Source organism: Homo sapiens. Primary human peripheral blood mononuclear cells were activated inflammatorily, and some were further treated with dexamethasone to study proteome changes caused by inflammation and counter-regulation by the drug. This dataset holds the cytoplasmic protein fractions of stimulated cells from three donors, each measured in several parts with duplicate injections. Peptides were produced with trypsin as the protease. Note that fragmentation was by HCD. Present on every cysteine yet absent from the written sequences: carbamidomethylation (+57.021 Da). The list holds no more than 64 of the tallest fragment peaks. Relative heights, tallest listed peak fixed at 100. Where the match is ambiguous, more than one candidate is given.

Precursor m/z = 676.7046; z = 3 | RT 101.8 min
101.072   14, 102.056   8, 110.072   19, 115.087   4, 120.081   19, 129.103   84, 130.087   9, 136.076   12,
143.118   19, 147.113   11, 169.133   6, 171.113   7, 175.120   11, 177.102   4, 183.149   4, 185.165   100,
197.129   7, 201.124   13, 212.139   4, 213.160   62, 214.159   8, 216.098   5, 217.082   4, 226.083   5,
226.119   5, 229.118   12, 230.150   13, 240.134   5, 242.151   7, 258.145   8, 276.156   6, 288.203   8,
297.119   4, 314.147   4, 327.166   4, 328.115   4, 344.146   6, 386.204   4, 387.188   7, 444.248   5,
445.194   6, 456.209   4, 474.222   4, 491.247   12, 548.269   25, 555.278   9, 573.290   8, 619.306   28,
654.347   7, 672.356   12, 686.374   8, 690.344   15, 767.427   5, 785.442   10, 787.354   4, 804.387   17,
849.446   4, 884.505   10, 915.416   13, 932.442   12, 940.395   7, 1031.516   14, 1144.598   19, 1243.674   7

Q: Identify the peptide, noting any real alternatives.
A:
1. VLVEDTKVLVQNAAGSQEK | 99%

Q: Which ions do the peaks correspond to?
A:
m/z 147.113: y1
m/z 276.156: y2
m/z 491.247: y4
m/z 548.269: y5
m/z 619.306: y6
m/z 690.344: y7
m/z 804.387: y8
m/z 932.442: y9
m/z 1031.516: y10
m/z 1144.598: y11
m/z 1243.674: y12
m/z 213.160: b2
m/z 785.442: b7
m/z 884.505: b8
m/z 129.103: y1-H2O
m/z 130.087: y1-NH3
m/z 258.145: y2-H2O
m/z 386.204: y3-H2O
m/z 387.188: y3-NH3
m/z 474.222: y4-NH3
m/z 787.354: y8-NH3
m/z 915.416: y9-NH3
m/z 767.427: b7-H2O
m/z 185.165: a2
m/z 201.124: VE-CO internal
m/z 212.139: TK-H2O internal
m/z 216.098: SQ internal
m/z 217.082: DT internal
m/z 229.118: VE internal
m/z 230.150: TK internal
m/z 314.147: QNA internal
m/z 344.146: VED internal
m/z 444.248: DTKV internal
m/z 445.194: VEDT internal
m/z 101.072: immonium Q
m/z 102.056: immonium E

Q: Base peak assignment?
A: m/z 185.165 is due to a2, that is, the first 2 residues (VL), charge 1+, minus CO.

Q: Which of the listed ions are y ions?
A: y1, y2, y4, y5, y6, y7, y8, y9, y10, y11 and y12.

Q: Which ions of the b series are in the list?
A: b2, b7 and b8.